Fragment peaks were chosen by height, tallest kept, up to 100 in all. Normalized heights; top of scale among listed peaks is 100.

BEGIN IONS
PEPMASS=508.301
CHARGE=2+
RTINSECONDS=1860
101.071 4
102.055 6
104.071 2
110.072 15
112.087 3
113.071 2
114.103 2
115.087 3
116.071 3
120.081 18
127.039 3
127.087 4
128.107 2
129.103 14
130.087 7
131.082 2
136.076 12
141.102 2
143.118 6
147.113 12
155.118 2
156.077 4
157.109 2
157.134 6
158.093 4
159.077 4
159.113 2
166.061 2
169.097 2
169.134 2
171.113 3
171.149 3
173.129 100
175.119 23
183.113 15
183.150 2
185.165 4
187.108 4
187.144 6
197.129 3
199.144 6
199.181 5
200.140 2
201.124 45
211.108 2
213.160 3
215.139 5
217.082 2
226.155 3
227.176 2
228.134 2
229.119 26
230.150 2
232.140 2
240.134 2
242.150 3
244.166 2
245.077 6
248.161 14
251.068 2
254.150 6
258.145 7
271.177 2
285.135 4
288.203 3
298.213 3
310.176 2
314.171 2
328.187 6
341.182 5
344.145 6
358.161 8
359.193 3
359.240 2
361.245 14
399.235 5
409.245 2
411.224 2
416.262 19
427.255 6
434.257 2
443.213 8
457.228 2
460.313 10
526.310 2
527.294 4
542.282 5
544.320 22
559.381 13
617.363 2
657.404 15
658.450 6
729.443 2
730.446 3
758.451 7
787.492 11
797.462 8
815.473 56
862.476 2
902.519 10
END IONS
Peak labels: immonium Q = 101.071, immonium R-NH3 = 112.087, int(GT-CO) = 131.082, int(LG-CO) = 143.118, y1-H2O = 157.109, y1-NH3 = 158.093, int(GT) = 159.077, int(LG) = 171.113, a2 = 173.129, y1 = 175.119, b2-H2O = 183.113, int(TL-CO) = 187.144, int(TL-H2O) = 197.129, b2 = 201.124, int(TL) = 215.139, a3 = 230.150, b3-H2O = 240.134, int(LQ) = 242.150, b3 = 258.145, y2-NH3 = 271.177, y2 = 288.203, b4-H2O = 341.182, b4 = 359.193, y3 = 359.240, y4-NH3 = 399.235, y4 = 416.262, y5-NH3 = 527.294, y5 = 544.320, y6 = 657.404, y7 = 758.451, y8-H2O = 797.462, y8 = 815.473
Putative peptide: SLGTLQGALR
Certainty: secure
Molecular formula: C43H78N14O14
Calculated monoisotopic mass: 1014.5822 Da
Intensity explained: 53%
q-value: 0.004
Observed mass: 1014.587 Da
Stretches of unproven order: S1-L2

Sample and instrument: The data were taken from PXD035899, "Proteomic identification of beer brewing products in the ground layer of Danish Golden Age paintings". Proteins were cut into peptides with trypsin. Precursors were fragmented using HCD; instrument: Q Exactive HF.